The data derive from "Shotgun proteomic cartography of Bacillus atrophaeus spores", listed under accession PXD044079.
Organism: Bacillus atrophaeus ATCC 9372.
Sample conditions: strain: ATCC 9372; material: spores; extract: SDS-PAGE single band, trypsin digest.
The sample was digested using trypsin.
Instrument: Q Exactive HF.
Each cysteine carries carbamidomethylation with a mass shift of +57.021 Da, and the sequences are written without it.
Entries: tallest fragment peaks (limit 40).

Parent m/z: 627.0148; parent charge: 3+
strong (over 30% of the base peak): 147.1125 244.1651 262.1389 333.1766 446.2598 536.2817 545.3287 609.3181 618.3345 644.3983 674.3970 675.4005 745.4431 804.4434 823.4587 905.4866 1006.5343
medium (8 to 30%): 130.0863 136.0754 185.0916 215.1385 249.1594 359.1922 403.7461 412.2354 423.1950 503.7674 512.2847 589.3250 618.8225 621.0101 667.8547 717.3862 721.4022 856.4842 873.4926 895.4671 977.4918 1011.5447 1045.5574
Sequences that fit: {"IGDHLKGIGDQTVVIADK": "99%"}
Modified residues: none
Molecular formula: C82H139N23O27
Precursor error: +0.8 ppm
Matched intensity: 51%
Bond coverage: 12 of 17
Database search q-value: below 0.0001
Protein match: Glycerol dehydrogenase (gldA, A0ABM5LTC0)
Protein positions: 56-73
Species: Bacillus atrophaeus
Neutral mass: 1878.023 Da
Ion assignments:
| m/z | ion |
|---|---|
| 545.33 | y(5) |
| 333.18 | y(3) |
| 745.44 | y(7) |
| 446.26 | y(4) |
| 644.40 | y(6) |
| 262.14 | y(2) |
| 536.28 | b(5) |
| 147.11 | y(1) |
| 1006.53 | b(10) |
| 609.32 | b(12)-H2O^2+ |
| 130.09 | y(1)-NH3 |
| 1045.56 | y(10) |
| 503.77 | b(10)^2+ |
| 721.40 | b(7) |
| 856.48 | y(8)-NH3 |
| 423.20 | b(4) |
| 667.85 | b(13)^2+ |
| 621.01 | p-H2O^3+ |
| 717.39 | b(14)^2+ |
| 873.49 | y(8) |